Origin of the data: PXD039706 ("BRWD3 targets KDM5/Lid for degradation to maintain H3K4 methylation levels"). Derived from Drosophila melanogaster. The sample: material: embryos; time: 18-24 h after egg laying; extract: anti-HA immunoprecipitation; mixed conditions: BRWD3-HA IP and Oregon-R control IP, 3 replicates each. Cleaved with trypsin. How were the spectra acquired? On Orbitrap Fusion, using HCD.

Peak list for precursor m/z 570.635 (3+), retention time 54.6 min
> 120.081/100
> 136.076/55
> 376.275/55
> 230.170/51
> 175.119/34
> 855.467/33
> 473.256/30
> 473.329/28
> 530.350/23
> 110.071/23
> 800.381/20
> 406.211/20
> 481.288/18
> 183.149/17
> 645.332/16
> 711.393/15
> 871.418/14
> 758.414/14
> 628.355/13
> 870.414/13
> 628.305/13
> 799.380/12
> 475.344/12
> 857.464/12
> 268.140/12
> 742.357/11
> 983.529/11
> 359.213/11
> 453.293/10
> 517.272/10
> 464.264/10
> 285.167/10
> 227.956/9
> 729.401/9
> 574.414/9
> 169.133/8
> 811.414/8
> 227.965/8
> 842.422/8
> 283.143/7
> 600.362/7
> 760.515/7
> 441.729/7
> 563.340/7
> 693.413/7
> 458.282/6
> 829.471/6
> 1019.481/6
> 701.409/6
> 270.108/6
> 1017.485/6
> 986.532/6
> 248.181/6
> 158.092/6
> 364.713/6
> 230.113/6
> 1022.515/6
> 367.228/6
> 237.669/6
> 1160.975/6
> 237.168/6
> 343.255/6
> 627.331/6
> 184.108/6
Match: [+229.1629]-ENPGDGAFYGPK[+229.1629], 0.99
Mods: a TMT 6/10/11-plex tag on the N-terminus and a TMT 6/10/11-plex tag on K12
Molecular formula: C72[13C]8H118N16[15N]2O23
Monoisotopic mass: 1708.8826 Da
Bond coverage: 10 of 11
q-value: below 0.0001
Protein: threonine--tRNA ligase (ThrRS, Q8MRL7)
Residues the ladder does not order: P3-G4
Fragment matches: 376.275 (y1), 473.329 (y2), 237.168 (y2 2+), 530.350 (y3), 693.413 (y4), 359.213 (b1), 473.256 (b2), 627.331 (b4), 742.357 (b5), 799.380 (b6), 870.414 (b7), 1017.485 (b8), 842.422 (a7), 270.108 (int. PGD), 120.081 (imm F), 136.076 (imm Y), 230.170 (intact tag), 871.418 (b7 isotope)